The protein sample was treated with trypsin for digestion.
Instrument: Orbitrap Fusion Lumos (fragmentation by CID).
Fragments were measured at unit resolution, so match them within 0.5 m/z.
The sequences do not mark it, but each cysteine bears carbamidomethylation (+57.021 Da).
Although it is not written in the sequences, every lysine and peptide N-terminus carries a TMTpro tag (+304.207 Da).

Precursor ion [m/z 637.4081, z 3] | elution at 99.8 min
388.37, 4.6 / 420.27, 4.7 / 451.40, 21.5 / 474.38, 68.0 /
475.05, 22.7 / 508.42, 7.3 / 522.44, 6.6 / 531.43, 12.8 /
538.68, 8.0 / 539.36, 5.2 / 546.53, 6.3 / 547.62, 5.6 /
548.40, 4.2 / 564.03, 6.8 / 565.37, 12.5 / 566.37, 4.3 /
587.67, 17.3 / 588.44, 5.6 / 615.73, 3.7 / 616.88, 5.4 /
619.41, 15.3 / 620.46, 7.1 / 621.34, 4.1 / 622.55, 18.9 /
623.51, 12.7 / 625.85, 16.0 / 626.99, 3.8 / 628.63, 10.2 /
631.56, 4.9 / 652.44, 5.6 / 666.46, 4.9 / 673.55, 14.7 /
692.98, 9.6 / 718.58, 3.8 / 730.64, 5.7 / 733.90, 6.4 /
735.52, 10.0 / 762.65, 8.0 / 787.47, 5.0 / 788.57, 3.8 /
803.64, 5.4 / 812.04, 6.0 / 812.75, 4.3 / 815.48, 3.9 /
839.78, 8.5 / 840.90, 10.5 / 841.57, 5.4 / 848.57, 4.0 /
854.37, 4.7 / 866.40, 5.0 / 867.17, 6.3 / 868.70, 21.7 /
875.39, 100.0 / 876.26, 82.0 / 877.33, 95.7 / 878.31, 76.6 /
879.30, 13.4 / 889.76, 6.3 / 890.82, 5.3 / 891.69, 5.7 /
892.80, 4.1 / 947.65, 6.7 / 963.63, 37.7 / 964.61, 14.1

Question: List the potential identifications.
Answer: GLFIIDAKGVLR
Match confidence: near certain, 99%
Competing matches: none in contention

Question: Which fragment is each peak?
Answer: 474.38 -> y6^2+, 963.63 -> b6, 868.70 -> b11^2+, 622.55 -> b3, 964.61 -> b6 M+1, 735.52 -> b4, 947.65 -> y6, 848.57 -> b5